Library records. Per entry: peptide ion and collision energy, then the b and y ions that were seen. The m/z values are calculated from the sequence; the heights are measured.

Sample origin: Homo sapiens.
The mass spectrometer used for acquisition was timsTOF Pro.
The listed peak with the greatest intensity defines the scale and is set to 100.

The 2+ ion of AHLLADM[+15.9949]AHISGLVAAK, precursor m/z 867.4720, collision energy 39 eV
m/z = 289.19; RelativeIntensity = 73; assignment = y3
m/z = 322.19; RelativeIntensity = 100; assignment = b3
m/z = 435.27; RelativeIntensity = 59; assignment = b4
m/z = 506.31; RelativeIntensity = 73; assignment = b5
m/z = 558.36; RelativeIntensity = 38; assignment = y6
m/z = 621.34; RelativeIntensity = 46; assignment = b6
m/z = 645.39; RelativeIntensity = 28; assignment = y7
m/z = 839.41; RelativeIntensity = 59; assignment = b8
m/z = 895.54; RelativeIntensity = 46; assignment = y9
m/z = 1228.64; RelativeIntensity = 27; assignment = y12
m/z = 1445.76; RelativeIntensity = 13; assignment = b14

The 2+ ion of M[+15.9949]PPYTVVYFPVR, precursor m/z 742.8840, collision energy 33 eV
m/z = 245.10; RelativeIntensity = 3; assignment = b2
m/z = 274.19; RelativeIntensity = 9; assignment = y2
m/z = 342.15; RelativeIntensity = 20; assignment = b3
m/z = 371.24; RelativeIntensity = 100; assignment = y3
m/z = 505.21; RelativeIntensity = 26; assignment = b4
m/z = 518.31; RelativeIntensity = 60; assignment = y4
m/z = 606.26; RelativeIntensity = 49; assignment = b5
m/z = 681.37; RelativeIntensity = 68; assignment = y5
m/z = 705.33; RelativeIntensity = 45; assignment = b6
m/z = 780.44; RelativeIntensity = 70; assignment = y6
m/z = 804.40; RelativeIntensity = 18; assignment = b7
m/z = 879.51; RelativeIntensity = 56; assignment = y7
m/z = 967.46; RelativeIntensity = 18; assignment = b8
m/z = 980.56; RelativeIntensity = 37; assignment = y8
m/z = 1114.53; RelativeIntensity = 33; assignment = b9
m/z = 1143.62; RelativeIntensity = 27; assignment = y9
m/z = 1240.67; RelativeIntensity = 30; assignment = y10
m/z = 1337.73; RelativeIntensity = 31; assignment = y11

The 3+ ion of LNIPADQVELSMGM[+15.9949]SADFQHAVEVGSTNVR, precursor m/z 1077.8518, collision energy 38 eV
m/z = 228.13; RelativeIntensity = 81; assignment = b2
m/z = 341.22; RelativeIntensity = 100; assignment = b3
m/z = 624.34; RelativeIntensity = 65; assignment = b6
m/z = 752.39; RelativeIntensity = 48; assignment = b7
m/z = 851.46; RelativeIntensity = 41; assignment = b8
m/z = 1446.17; RelativeIntensity = 40; assignment = y27^2

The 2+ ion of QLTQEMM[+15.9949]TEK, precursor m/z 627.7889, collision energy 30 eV
m/z = 276.16; RelativeIntensity = 67; assignment = y2
m/z = 377.20; RelativeIntensity = 100; assignment = y3
m/z = 524.24; RelativeIntensity = 34; assignment = y4
m/z = 600.30; RelativeIntensity = 41; assignment = b5
m/z = 655.28; RelativeIntensity = 81; assignment = y5
m/z = 784.32; RelativeIntensity = 63; assignment = y6
m/z = 878.37; RelativeIntensity = 14; assignment = b7
m/z = 912.38; RelativeIntensity = 47; assignment = y7
m/z = 1013.43; RelativeIntensity = 22; assignment = y8
m/z = 1126.51; RelativeIntensity = 30; assignment = y9